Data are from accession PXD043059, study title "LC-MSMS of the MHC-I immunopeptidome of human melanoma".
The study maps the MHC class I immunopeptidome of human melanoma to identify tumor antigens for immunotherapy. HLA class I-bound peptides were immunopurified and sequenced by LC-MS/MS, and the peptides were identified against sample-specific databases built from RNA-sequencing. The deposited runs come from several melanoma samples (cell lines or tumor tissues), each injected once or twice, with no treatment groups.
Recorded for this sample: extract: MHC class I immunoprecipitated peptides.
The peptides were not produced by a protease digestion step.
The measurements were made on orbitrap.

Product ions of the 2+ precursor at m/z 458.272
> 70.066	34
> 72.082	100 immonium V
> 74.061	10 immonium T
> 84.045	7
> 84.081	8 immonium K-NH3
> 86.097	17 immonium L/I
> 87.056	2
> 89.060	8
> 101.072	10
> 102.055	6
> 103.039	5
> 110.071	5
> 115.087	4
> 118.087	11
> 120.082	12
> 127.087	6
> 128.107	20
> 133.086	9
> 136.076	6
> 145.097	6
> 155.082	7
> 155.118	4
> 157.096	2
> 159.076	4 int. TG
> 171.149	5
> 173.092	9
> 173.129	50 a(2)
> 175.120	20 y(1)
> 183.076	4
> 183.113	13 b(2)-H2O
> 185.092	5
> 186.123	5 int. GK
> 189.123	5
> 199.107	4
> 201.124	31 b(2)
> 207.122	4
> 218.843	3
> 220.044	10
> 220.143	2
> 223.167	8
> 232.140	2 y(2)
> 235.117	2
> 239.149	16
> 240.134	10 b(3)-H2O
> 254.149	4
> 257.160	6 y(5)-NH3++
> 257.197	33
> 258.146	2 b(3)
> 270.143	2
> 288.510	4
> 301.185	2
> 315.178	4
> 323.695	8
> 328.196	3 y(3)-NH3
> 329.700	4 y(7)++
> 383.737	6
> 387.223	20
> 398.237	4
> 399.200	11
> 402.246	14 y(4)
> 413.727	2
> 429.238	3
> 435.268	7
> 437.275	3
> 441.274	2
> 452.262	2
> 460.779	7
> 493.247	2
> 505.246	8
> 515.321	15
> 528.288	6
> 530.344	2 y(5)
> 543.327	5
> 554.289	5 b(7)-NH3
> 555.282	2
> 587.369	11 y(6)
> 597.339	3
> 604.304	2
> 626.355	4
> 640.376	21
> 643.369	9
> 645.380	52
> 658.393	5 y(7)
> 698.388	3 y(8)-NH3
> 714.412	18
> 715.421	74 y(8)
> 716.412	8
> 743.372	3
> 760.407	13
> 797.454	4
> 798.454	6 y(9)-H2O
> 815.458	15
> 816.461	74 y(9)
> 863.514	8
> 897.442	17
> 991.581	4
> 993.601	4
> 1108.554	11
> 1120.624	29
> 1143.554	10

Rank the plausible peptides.
VTGAGKGIGR (secure)
Probable second peptide in the scan: VTAQKPTAV [z=2] - y(1) 118.09, y(2) 189.12, y(4) 387.22, y(5) 515.32, y(7) 714.41, b(8) 797.45, y(8) 815.46